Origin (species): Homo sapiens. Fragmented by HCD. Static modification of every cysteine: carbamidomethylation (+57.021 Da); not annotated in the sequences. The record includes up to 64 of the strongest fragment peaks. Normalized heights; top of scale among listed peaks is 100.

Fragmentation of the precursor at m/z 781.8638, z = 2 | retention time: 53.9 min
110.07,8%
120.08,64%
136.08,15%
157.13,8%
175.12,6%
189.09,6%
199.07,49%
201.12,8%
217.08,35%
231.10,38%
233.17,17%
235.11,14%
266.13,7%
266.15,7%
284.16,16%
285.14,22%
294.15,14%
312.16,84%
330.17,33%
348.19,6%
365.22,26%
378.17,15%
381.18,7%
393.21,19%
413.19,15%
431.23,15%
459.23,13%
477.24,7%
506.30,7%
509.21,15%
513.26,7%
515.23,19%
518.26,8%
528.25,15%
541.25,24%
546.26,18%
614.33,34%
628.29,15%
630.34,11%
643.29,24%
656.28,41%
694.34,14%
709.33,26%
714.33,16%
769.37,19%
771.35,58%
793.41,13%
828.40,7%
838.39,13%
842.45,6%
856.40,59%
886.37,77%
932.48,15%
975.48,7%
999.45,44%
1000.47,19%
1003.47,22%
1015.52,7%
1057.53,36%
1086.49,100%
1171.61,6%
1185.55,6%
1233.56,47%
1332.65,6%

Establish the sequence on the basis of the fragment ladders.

Precursor record: m/z 781.8638 | charge 2+ | neutral mass 1561.713 Da.

y ladder from the C-terminus, baseline water + proton = 19.018:
y2 231.10: +212.08 = tentatively D + P, order unknown
y3 378.17: +147.07 = F
y4 515.23: +137.06 = H
y? 643.29: +128.06 = tentatively Q, or A + G, order unknown
y? 714.33: +71.04 = A
y? 771.35: +57.02 = G
y? 886.37: +115.02 = D
y? 999.45: +113.08 = L/I
y? 1086.49: +87.04 = S
y? 1233.56: +147.07 = F
Gap between the last y ion and the whole peptide (MH+): 329.16 = residues left unassigned

b series, read from the N-terminus, beginning at a proton (1.007):
b2 217.08: +216.07 = tentatively D + T, or E + S, order unknown
b3 330.17: +113.09 = L/I
b4 477.24: +147.07 = F
b? 1185.55: +708.31 = residues left unassigned
Final b -> MH+ less water: 359.16 = residues left unassigned

Result: [216.07 Da]LFSLDGA[128.06 Da]HF[212.08 Da], incomplete where a mass is shown. Read L as L or I.

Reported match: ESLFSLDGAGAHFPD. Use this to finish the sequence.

216.07 Da is ES, whose residues add up to 216.075.
128.06 Da is GA, whose residues add up to 128.059.
212.08 Da is PD, whose residues add up to 212.080.
The peptide's calculated mass is 1561.705 Da.

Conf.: 99%
Assigned peaks:
1086.49: y11
312.16: b3-H2O
886.37: y9
120.08: imm. F
771.35: y8
199.07: b2-H2O
1233.56: y12
999.45: y10
231.10: y2
217.08: b2
330.17: b3
643.29: y6
285.14: internal HF
515.23: y4
546.26: b5-H2O
714.33: y7
413.19: internal GAHF
378.17: y3
235.11: internal FS
459.23: b4-H2O
110.07: imm. H
201.12: internal SL
266.13: internal GAH
477.24: b4
1332.65: b13
348.19: internal SLF
1185.55: b12
189.09: a2